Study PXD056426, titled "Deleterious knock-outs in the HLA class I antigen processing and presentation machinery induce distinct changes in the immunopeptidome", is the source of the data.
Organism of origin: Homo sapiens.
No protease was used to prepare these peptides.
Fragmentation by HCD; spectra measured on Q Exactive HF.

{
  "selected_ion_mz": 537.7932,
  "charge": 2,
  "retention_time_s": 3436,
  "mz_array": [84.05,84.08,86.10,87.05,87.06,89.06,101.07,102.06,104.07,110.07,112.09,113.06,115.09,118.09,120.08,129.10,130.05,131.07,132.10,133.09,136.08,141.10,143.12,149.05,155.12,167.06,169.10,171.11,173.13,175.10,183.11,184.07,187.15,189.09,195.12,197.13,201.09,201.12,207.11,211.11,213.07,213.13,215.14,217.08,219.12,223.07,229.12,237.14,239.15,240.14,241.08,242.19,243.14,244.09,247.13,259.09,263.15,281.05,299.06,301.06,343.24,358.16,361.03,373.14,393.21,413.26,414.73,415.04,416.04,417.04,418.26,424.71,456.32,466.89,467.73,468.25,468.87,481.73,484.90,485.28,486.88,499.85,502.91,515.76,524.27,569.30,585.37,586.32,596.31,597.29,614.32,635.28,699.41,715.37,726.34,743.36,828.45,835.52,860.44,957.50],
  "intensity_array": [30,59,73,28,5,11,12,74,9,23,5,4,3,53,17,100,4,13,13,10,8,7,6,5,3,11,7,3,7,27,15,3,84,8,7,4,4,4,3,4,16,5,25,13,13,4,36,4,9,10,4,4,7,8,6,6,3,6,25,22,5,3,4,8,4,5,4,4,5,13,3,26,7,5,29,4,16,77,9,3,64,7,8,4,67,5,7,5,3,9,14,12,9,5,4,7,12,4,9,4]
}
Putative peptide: TLKIENEEV
Conf.: 99%
Other possibilities: none close
Elemental formula: C46H79N11O18
Precursor error: +10.6 ppm
Explained intensity: 35%
Bonds covered: 7 of 8
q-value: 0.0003
Order not shown by the fragments: T1-L2
Ions assigned: 84.05 = imm E-H2O; 84.08 = imm K-NH3; 86.10 = imm L/I; 87.06 = imm N; 102.06 = imm E; 118.09 = y1; 187.15 = a2; 197.13 = b2-H2O; 215.14 = b2; 229.12 = y2-H2O; 247.13 = y2; 343.24 = b3; 358.16 = y3-H2O; 373.14 = internal-ENE; 414.73 = b7^2+; 456.32 = b4; 485.28 = internal-KIEN; 585.37 = b5; 699.41 = b6; 828.45 = b7; 860.44 = y7; 957.50 = b8